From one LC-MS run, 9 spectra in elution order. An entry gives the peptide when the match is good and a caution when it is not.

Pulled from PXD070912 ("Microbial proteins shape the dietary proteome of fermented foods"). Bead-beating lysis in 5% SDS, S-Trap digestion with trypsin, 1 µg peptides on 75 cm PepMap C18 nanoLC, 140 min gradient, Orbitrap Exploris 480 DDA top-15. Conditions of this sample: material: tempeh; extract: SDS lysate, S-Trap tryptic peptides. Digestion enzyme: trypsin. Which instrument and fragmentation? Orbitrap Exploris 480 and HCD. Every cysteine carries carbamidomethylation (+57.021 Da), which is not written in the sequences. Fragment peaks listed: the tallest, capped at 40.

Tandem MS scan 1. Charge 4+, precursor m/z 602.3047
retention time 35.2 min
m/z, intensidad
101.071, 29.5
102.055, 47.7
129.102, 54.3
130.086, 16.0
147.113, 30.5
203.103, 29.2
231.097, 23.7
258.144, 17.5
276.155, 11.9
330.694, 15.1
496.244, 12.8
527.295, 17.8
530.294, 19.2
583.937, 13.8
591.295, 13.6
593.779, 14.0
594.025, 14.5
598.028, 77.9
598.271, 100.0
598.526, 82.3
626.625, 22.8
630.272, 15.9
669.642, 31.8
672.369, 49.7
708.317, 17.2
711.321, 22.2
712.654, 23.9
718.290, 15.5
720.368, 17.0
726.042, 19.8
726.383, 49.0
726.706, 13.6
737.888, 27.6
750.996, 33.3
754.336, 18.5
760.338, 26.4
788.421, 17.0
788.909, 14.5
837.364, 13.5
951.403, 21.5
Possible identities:
* TEEKTNQTMGNIGEKAQAAKEK [90%]
Theoretical neutral mass: 2405.1857 Da
Explained peaks:
immonium Q: 101.071
immonium E: 102.055
y1-H2O: 129.102
y1-NH3: 130.086
y1: 147.113
a2: 203.103
b2: 231.097
y2-H2O: 258.144
y2: 276.155
y10 2+: 530.294
y13 2+: 672.369
y20 3+: 726.042
y20 3+ iso1: 726.383
y14 2+: 737.888

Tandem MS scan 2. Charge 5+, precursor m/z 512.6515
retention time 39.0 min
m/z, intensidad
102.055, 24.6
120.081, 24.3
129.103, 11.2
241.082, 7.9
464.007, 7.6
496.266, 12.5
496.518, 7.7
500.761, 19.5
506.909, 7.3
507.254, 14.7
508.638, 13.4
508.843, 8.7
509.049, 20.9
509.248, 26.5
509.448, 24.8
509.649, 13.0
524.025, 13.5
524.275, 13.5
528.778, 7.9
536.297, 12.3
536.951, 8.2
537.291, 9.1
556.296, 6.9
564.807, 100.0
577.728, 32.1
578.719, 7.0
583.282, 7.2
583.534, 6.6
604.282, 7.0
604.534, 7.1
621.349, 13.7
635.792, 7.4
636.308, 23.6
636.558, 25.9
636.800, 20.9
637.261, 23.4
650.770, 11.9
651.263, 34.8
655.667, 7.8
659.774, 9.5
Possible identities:
* QCAHVCRSDGFIGGQCRGPLRK [60%]
Explained peaks:
immonium F: 120.081
y1-H2O: 129.103
precursor-H2O 5+: 509.049
precursor-NH3 5+: 509.248
precursor-NH3 5+ iso1: 509.448
precursor-NH3 5+ iso2: 509.649
y9 2+: 536.297
y10-NH3 2+: 556.296
y10 2+: 564.807
b10-NH3 2+: 577.728
y11 2+: 621.349
b11-H2O 2+: 650.770
b11-NH3 2+: 651.263
b11 2+: 659.774

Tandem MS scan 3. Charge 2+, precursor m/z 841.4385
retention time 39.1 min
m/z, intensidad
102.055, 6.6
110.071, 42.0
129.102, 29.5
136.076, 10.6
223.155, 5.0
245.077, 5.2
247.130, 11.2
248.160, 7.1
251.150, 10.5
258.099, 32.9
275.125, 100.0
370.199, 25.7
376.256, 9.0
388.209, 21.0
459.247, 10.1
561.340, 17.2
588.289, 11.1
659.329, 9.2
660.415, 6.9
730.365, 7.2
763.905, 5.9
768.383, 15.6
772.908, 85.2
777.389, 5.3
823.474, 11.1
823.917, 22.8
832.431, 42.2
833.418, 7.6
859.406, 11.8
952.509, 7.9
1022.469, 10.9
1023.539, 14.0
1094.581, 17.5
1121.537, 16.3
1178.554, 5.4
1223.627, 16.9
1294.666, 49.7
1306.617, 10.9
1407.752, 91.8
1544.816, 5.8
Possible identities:
* HHLAEAAEYVGQKTK [99%]
Theoretical neutral mass: 1680.8584 Da
Explained peaks:
immonium E: 102.055
immonium H: 110.071
y1-H2O: 129.102
immonium Y: 136.076
int(HL-CO): 223.155
a2: 247.130
y2: 248.160
int(HL): 251.150
b2: 275.125
b3-H2O: 370.199
y3: 376.256
b3: 388.209
b4: 459.247
y5: 561.340
b5: 588.289
b6: 659.329
b7: 730.365
y14-H2O 2+: 763.905
b14 2+: 768.383
y14 2+: 772.908
y7: 823.474
precursor-H2O 2+: 832.431
b8: 859.406
y8: 952.509
b9: 1022.469
y9: 1023.539
y10: 1094.581
b10: 1121.537
b11: 1178.554
y11: 1223.627
y12: 1294.666
b12: 1306.617
y13: 1407.752
y14: 1544.816

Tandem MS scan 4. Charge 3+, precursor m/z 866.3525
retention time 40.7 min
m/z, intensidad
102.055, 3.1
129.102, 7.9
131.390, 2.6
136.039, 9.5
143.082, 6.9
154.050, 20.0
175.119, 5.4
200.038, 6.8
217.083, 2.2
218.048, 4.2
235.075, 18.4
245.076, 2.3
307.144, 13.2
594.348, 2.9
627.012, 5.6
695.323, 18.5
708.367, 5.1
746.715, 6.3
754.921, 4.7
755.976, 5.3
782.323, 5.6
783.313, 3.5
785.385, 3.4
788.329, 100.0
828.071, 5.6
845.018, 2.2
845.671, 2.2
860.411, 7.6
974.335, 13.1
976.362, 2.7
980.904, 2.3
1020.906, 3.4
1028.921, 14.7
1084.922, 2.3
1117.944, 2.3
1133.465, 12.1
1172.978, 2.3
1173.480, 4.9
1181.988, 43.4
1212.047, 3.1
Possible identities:
* SM[Oxidation]PPQCSCEDIRLNSCHSDCK [90%]
Theoretical neutral mass: 2596.0233 Da
Explained peaks:
immonium E: 102.055
y1-H2O: 129.102
b2: 235.075
y2: 307.144
y11 2+: 695.323
y18 3+: 755.976
y19 3+: 788.329
precursor-CH4SO 3+: 845.018
y16 2+: 1020.906
y18 2+: 1133.465
y19-H2O 2+: 1172.978
y19-NH3 2+: 1173.480
y19 2+: 1181.988

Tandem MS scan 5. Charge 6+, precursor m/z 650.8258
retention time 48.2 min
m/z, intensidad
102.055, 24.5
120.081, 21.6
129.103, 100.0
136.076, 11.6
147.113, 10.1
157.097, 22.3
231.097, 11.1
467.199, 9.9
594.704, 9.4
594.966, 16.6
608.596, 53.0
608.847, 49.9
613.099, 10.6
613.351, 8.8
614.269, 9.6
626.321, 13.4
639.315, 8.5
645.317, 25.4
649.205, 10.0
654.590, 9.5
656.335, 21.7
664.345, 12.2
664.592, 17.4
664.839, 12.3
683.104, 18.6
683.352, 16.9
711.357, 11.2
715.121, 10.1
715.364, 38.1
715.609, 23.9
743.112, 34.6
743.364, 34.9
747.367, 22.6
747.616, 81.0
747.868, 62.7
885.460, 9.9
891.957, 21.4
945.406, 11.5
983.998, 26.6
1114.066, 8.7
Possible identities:
* SHNQFTTELSTPTKTPYPSPNIHGHHLQQQSSATK [60%]
Explained peaks:
immonium E: 102.055
immonium F: 120.081
y1-H2O: 129.103
immonium Y: 136.076
y1: 147.113
b4: 467.199
y16 3+: 594.966
b5: 614.269
b17 3+: 645.317
y18 3+: 656.335
y24 3+: 885.460
y16 2+: 891.957
b8: 945.406
y18 2+: 983.998
y20 2+: 1114.066

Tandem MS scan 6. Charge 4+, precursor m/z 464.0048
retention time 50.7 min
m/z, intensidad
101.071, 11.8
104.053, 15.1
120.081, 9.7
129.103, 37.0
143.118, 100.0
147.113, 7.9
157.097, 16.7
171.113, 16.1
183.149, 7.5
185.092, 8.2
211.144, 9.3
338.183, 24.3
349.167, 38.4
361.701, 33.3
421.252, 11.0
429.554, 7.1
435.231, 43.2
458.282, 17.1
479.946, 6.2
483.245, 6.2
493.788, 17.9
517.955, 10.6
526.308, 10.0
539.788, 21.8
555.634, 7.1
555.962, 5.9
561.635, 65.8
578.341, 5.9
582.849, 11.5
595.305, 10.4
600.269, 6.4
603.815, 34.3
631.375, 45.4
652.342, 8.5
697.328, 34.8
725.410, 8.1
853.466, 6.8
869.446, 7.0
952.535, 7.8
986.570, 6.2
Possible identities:
* GIMDKIKEKLPGGHSDK [90%]
Theoretical neutral mass: 1851.9877 Da
Explained peaks:
immonium M: 104.053
y1-H2O: 129.103
a2: 143.118
y1: 147.113
b2: 171.113
y14 3+: 517.955
y15 3+: 561.635
y6: 600.269
y7: 697.328

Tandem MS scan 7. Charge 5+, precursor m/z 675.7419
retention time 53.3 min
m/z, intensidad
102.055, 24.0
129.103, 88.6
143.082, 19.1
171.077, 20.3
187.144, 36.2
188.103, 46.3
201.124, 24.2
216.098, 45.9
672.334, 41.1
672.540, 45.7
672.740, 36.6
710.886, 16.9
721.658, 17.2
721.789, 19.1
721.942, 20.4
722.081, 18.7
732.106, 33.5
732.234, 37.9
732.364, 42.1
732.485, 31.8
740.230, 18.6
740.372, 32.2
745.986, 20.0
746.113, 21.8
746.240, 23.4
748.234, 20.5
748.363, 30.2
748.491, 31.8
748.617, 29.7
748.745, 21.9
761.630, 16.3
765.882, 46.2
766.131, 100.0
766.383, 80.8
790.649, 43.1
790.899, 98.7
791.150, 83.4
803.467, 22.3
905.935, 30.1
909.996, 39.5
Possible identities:
* NTVSSDHQENTGSAKPSTISSATSAIADKAISAK [60%]
Explained peaks:
immonium E: 102.055
y1-H2O: 129.103
a2: 188.103
y2-NH3: 201.124
b2: 216.098
precursor-NH3 5+: 672.334
precursor-NH3 5+ iso1: 672.540
precursor-NH3 5+ iso2: 672.740
y15 2+: 710.886
y8: 803.467
y19 2+: 909.996

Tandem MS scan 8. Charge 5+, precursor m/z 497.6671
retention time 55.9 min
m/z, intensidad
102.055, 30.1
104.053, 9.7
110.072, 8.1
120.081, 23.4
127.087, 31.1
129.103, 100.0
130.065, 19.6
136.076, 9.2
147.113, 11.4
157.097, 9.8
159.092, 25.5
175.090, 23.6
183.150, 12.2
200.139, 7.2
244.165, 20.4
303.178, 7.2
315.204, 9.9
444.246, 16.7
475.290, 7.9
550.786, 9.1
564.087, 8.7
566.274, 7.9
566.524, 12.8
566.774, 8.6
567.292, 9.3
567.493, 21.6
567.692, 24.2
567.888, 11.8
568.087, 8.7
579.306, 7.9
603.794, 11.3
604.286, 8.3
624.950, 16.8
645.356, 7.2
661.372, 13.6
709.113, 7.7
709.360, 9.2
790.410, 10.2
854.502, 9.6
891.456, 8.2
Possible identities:
* TGHTEFVDKTSEAVKPISLEAPK [60%]
Explained peaks:
immonium E: 102.055
immonium H: 110.072
immonium F: 120.081
y1-H2O: 129.103
y1: 147.113
y2: 244.165
y3: 315.204
y4: 444.246
y8: 854.502
Apparently also in the isolation window: AMETGKDGKEAAESWTEWAKEK, charge 5, m/z 497.24; its peaks: y4 475.290, y5 661.372, y6 790.410, y7 891.456

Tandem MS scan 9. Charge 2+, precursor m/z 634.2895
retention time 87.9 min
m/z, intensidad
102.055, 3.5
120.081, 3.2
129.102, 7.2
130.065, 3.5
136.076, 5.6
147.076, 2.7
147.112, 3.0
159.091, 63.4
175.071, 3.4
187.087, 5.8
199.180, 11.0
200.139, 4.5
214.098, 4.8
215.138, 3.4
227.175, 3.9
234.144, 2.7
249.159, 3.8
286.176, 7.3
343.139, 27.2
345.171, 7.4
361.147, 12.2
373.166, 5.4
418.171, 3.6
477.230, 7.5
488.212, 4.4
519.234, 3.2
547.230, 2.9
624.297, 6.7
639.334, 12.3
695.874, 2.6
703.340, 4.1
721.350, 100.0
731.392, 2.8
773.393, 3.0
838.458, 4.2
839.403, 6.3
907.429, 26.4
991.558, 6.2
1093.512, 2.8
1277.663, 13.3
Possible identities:
* SSWWPFGGESK [99%]
Theoretical neutral mass: 1266.5669 Da
Explained peaks:
immonium E: 102.055
immonium F: 120.081
y1-H2O: 129.102
a2: 147.076
y1: 147.112
immonium W: 159.091
b2: 175.071
y2: 234.144
b3-H2O: 343.139
int(WW-CO): 345.171
b3: 361.147
int(WW): 373.166
y5: 477.230
int(PFGGE): 488.212
a4: 519.234
b4: 547.230
y6: 624.297
y7-H2O: 703.340
y7: 721.350
y8: 907.429
y9: 1093.512